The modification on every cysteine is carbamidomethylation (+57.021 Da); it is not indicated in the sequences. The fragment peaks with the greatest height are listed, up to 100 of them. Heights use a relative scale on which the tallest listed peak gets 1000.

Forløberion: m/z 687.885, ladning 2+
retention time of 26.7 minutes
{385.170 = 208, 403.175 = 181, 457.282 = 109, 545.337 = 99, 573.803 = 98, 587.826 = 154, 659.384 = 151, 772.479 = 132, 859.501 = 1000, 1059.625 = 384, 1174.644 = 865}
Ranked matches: {"SIDSISLNLEKR": 0.99}
Modifications: none | Molecular formula: C58H103N17O21 | Theoretical neutral mass: 1373.7514 Da | Share of listed intensity explained: 94% | Backbone bonds with an ion: 7 of 11 | Protein: DNA-directed RNA polymerase subunit beta'' (rpoC2, P56764) | Order not fixed by the main ion series: S1-I2, L9-R12
Marked peaks: 545.337: y4; 659.384: y5; 772.479: y6; 859.501: y7; 1059.625: y9; 1174.644: y10; 587.826: y10++; 403.175: b4; 385.170: b4-H2O

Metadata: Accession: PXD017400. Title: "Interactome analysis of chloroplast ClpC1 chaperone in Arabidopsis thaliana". The sample originates from Arabidopsis thaliana. The sample: material: rosette leaf, StrepTactin affinity eluate. Protein digestion was performed with trypsin. The peptides were measured on Q Exactive.